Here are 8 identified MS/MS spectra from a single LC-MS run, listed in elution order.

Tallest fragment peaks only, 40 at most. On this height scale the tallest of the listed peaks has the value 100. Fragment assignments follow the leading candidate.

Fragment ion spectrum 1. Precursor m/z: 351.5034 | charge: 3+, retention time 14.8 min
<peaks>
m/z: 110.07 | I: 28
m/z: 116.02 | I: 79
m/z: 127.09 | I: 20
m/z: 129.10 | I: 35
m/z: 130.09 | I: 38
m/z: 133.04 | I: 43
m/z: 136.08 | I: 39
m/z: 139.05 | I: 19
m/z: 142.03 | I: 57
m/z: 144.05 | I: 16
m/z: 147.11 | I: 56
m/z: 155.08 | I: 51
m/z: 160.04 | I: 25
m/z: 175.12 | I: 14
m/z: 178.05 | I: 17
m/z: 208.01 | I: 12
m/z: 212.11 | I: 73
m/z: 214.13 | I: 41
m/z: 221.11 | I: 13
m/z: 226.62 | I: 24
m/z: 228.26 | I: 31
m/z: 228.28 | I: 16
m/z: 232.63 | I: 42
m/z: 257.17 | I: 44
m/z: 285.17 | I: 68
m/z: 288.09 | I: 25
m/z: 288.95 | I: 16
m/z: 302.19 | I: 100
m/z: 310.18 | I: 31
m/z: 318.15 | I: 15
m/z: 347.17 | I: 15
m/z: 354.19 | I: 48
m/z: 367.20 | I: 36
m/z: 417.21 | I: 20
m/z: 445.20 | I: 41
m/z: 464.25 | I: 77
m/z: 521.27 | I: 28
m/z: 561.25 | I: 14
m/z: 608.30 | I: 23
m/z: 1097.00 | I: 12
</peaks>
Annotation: 127.09: internal-GP-28, 129.10: y1-18, 130.09: y1-17, 133.04: imm(C(cam)), 136.08: imm(Y), 147.11: y1, 155.08: internal-GP, 214.13: b2, 232.63: y4(2+), 257.17: a3, 285.17: b3, 310.18: y2, 318.15: internal-PGY, 367.20: y3, 417.21: a4, 445.20: b4, 464.25: y4, 521.27: y5, 608.30: y6
Interpretation: RGAC(+57.02)SGPGYK
Confidence: 99%
Not ruled out: none

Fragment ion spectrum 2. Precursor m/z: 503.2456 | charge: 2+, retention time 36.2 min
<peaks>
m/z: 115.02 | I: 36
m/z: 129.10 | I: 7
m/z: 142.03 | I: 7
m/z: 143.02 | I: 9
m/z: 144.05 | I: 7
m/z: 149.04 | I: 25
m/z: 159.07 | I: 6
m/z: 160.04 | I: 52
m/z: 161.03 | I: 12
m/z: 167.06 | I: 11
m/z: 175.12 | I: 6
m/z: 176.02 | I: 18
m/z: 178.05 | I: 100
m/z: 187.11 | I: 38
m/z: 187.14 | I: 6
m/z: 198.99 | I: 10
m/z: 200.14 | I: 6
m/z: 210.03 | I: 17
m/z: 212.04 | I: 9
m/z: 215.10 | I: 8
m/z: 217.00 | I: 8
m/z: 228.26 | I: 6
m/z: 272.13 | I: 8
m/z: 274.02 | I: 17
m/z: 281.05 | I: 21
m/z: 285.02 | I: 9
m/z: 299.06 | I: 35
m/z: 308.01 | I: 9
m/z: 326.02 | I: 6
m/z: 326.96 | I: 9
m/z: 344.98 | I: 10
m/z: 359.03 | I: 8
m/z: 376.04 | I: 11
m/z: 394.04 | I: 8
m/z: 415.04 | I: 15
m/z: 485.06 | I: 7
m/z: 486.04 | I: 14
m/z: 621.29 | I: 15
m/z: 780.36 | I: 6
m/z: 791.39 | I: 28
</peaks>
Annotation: 175.12: y1, 187.11: a2, 215.10: b2, 272.13: b3, 621.29: y5, 791.39: y7
Interpretation: DVGLSEETR
Confidence: 98%
Not ruled out: none

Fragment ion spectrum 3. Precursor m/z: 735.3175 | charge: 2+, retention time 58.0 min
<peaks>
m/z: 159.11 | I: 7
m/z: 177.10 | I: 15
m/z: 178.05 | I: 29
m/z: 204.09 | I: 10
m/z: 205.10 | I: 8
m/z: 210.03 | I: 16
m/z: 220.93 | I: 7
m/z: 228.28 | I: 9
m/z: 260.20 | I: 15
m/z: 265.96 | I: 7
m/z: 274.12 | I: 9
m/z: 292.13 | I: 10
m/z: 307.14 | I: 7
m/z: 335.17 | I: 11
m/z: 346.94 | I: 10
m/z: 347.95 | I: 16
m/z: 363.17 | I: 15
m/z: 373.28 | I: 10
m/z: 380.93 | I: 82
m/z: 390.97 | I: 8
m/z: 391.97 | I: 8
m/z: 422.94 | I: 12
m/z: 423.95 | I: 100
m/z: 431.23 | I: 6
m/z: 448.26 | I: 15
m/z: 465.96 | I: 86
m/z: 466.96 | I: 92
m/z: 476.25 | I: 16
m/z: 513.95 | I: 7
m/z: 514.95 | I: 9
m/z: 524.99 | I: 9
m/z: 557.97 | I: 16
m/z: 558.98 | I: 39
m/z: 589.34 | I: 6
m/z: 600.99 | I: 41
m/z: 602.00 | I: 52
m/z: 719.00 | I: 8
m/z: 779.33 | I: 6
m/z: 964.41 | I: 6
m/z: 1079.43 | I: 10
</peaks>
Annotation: 177.10: a2, 205.10: b2, 274.12: b3-18, 292.13: b3, 307.14: y2, 779.33: y6, 964.41: y8, 1079.43: y9
Interpretation: GFSVDGQDIDEC(+57.02)K
Confidence: 90%
Not ruled out: none

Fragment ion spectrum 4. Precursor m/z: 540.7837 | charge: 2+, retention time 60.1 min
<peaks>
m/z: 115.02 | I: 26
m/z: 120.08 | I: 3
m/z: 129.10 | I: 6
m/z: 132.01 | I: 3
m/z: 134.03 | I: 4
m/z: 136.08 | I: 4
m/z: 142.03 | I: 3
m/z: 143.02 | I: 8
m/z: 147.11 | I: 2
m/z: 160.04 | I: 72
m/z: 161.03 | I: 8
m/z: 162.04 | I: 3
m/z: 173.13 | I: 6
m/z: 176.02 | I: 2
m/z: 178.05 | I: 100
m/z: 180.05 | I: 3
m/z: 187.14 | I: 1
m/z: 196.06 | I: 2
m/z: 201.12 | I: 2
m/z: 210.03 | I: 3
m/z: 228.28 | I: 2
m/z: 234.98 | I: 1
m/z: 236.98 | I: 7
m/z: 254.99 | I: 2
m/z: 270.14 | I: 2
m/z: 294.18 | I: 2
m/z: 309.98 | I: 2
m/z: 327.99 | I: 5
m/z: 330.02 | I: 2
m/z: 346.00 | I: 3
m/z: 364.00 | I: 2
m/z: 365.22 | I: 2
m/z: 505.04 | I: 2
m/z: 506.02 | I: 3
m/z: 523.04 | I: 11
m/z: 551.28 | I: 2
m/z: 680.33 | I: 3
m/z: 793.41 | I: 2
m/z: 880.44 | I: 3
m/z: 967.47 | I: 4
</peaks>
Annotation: 120.08: imm(F), 129.10: y1-18, 147.11: y1, 173.13: a2, 201.12: b2, 270.14: b3-18, 294.18: y2, 365.22: y3, 551.28: y5, 680.33: y6, 793.41: y7, 880.44: y8, 967.47: y9
Interpretation: ISSIEADAFK
Confidence: 90%
Not ruled out: none

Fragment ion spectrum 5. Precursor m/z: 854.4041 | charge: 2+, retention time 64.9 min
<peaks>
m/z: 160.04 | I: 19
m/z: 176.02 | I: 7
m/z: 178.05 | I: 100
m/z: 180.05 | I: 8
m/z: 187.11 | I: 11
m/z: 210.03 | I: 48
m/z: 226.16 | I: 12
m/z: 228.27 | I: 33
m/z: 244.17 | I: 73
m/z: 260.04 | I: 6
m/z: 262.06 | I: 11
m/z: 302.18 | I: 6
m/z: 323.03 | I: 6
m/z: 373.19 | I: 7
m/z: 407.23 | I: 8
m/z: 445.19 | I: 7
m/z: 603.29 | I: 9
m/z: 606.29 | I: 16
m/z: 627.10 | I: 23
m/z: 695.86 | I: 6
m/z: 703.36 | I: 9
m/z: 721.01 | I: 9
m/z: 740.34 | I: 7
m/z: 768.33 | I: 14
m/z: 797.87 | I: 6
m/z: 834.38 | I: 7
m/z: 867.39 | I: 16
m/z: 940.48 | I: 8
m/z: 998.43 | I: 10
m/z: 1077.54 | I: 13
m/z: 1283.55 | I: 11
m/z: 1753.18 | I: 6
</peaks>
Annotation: 226.16: y2-18, 244.17: y2, 407.23: y3, 445.19: b4, 768.33: b6, 797.87: y13(2+), 867.39: b7, 940.48: y8, 998.43: b8, 1077.54: y9, 1283.55: b11-18
Interpretation: LGNC(+57.02)WHVMTTTYPK
Confidence: 99%
Not ruled out: none

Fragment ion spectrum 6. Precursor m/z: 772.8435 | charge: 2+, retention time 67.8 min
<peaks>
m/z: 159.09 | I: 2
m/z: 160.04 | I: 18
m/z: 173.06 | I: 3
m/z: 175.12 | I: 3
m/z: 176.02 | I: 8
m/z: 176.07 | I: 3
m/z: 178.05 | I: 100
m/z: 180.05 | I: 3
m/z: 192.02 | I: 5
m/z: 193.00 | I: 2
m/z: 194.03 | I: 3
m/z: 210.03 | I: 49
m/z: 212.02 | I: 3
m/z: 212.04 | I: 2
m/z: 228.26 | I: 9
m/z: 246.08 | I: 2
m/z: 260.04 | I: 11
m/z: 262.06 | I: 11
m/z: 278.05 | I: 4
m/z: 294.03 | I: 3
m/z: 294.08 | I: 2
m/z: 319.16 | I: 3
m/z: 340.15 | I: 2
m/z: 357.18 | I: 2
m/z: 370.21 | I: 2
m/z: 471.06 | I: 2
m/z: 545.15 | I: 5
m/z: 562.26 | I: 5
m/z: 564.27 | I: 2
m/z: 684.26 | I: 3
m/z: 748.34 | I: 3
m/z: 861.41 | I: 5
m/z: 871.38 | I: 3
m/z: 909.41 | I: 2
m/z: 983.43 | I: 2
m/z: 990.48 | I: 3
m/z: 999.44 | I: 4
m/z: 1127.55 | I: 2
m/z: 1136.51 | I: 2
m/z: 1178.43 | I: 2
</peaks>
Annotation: 159.09: imm(W), 319.16: y3, 562.26: y5, 564.27: y9(2+), 684.26: b7, 748.34: y6, 983.43: b9, 990.48: y8, 1127.55: y9
Interpretation: TGDGSHELWGWGDK
Confidence: 90%
Not ruled out: none

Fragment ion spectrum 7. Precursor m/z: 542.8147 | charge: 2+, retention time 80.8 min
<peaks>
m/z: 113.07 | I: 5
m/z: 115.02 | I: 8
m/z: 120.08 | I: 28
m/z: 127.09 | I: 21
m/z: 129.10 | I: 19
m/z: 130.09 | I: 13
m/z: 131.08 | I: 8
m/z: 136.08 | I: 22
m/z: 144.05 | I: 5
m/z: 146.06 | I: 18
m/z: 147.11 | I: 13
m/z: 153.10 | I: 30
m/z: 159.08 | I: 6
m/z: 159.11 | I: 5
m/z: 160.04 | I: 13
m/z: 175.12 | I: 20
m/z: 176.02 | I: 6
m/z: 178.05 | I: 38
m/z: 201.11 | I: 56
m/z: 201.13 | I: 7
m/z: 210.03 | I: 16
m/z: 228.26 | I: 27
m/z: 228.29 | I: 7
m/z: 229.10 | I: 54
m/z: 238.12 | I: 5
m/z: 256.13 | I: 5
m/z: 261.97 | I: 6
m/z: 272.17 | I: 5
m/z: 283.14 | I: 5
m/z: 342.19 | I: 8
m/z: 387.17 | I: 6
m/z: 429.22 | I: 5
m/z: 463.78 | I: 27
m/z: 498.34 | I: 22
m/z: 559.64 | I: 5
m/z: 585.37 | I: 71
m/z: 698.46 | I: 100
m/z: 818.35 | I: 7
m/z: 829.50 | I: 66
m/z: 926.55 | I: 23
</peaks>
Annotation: 131.08: a2, 159.08: b2, 175.12: y1, 201.11: internal-PM-28, 229.10: internal-PM, 238.12: b3-18, 256.13: b3, 342.19: internal-PMI, 387.17: b4, 463.78: y8(2+), 498.34: y4, 585.37: y5, 698.46: y6, 829.50: y7, 926.55: y8
Interpretation: GTPMISPLIR
Confidence: 99%
Not ruled out: none

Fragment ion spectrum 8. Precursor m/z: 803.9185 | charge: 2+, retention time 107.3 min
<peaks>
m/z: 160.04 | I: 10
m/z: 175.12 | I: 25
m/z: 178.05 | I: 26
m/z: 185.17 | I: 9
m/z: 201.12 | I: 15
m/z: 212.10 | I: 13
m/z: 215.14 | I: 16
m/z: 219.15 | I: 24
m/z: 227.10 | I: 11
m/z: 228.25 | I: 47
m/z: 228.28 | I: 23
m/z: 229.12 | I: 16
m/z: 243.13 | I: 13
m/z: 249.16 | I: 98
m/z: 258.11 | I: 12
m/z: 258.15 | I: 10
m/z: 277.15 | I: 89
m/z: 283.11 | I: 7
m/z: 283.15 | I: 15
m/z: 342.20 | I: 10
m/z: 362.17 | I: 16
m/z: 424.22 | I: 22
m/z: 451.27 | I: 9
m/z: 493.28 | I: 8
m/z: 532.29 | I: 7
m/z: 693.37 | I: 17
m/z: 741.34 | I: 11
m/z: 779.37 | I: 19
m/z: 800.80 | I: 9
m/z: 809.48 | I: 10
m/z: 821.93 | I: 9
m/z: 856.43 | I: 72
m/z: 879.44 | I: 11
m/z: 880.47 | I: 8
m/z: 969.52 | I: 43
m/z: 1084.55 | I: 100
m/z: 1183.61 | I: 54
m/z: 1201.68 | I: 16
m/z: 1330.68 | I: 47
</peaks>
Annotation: 175.12: y1, 201.12: internal-DI-28, 229.12: internal-DI, 249.16: a2, 277.15: b2, 362.17: internal-FVD, 424.22: b3, 451.27: y3, 693.37: y5, 856.43: y6, 969.52: y7, 1084.55: y8, 1183.61: y9, 1330.68: y10
Interpretation: LYFVDIYNQYIR
Confidence: 99%
Not ruled out: none

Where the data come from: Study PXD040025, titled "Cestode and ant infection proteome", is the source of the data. organism=Temnothorax nylanderi. Digestion enzyme: trypsin. Setup: Q Exactive HF, HCD.